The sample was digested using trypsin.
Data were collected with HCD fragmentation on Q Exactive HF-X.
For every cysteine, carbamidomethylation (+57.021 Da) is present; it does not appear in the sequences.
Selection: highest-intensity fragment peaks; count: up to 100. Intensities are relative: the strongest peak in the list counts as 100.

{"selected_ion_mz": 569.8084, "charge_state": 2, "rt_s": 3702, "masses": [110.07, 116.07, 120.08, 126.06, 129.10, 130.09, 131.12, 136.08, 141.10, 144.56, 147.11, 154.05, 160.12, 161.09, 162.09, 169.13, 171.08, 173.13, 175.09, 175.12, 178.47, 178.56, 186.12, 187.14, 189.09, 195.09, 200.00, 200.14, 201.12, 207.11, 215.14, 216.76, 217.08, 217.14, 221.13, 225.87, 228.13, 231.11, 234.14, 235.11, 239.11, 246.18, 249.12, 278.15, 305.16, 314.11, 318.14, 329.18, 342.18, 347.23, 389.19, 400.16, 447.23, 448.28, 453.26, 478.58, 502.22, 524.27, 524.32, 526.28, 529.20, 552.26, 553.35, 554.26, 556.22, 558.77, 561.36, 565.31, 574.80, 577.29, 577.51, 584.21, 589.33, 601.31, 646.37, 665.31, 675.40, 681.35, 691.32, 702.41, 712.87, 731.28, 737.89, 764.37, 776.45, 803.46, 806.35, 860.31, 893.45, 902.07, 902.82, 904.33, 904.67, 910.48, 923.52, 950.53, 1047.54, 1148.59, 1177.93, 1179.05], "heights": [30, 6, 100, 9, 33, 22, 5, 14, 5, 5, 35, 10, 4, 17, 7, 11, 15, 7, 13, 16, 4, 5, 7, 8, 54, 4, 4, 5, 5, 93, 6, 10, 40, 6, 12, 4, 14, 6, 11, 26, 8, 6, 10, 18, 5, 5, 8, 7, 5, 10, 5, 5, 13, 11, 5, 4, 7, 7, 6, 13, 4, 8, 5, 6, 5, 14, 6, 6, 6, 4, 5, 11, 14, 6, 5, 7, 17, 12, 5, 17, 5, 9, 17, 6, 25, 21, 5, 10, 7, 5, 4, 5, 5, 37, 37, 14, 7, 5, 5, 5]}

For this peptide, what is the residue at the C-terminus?
Lysine, written K.

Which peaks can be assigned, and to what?
y1 +K = 147.11; y5 = 589.33; y6 +L = 702.41; y7 +T = 803.46; y8 +F = 950.53; b2 +TS = 189.09; y1-H2O = 129.10; y1-NH3 = 130.09; b2-H2O = 171.08; b3-H2O = 318.14; a2 = 161.09; int(TLN) = 329.18; immonium F = 120.08

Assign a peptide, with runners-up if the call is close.
TSFTLNTNLK
Est. probability: 0.99
Alternatives: none found
Probable co-eluting peptide: SFLNVTHPMEHGIVK, 3+, precursor 570.30. Ions: b2 = 235.11; y2 = 246.18; y5 = 553.35; y8 = 910.48; y9 = 1047.54; y10 = 1148.59